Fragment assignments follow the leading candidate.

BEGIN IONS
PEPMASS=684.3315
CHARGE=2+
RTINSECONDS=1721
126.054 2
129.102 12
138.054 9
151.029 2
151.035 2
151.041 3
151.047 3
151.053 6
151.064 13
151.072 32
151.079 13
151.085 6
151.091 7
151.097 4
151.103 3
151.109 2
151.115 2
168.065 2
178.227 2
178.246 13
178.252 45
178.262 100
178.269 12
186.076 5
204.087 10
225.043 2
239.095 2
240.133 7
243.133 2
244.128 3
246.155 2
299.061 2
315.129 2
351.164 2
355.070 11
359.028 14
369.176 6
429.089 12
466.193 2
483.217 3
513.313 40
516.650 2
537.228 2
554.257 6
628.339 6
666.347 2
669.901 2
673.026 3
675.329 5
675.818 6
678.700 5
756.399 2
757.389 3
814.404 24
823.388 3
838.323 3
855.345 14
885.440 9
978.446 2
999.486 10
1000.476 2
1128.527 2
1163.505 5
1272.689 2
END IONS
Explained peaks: 246.155 y2 +AR | 513.313 y5 +PGL | 628.339 y6 +D | 757.389 y7 +E | 814.404 y8 +G | 885.440 y9 +A | 999.486 y10 +N | 1128.527 y11 +E | 240.133 b2 +[Gln->pyro-Glu]-QK | 369.176 b3 +E | 483.217 b4 +N | 554.257 b5 +A | 855.345 b8 +GED | 351.164 b3-H2O | 466.193 b4-NH3 | 537.228 b5-NH3 | 838.323 b8-NH3 | 675.329 parent-H2O 2+ | 675.818 parent-NH3 2+ | 315.129 int ENA
Possible identities: {"[Gln->pyro-Glu]-QKENAGEDPGLAR": "very high"}
Modifications: cyclisation to pyroglutamate on the N-terminus
Calculated mass: 1366.6477 Da
Backbone bonds with an ion: 8 of 12
Order not fixed by the main ion series: Q1-K2, P9-L11, A12-R13

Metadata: The analysed material came from Homo sapiens. Recorded for this sample: material: brain tumor tissue; clinical group: medulloblastoma; extract: HLA class II immunoprecipitation (Tü39 and L243). The peptides were analyzed without enzymatic digestion. Setup: Orbitrap Fusion Lumos, HCD.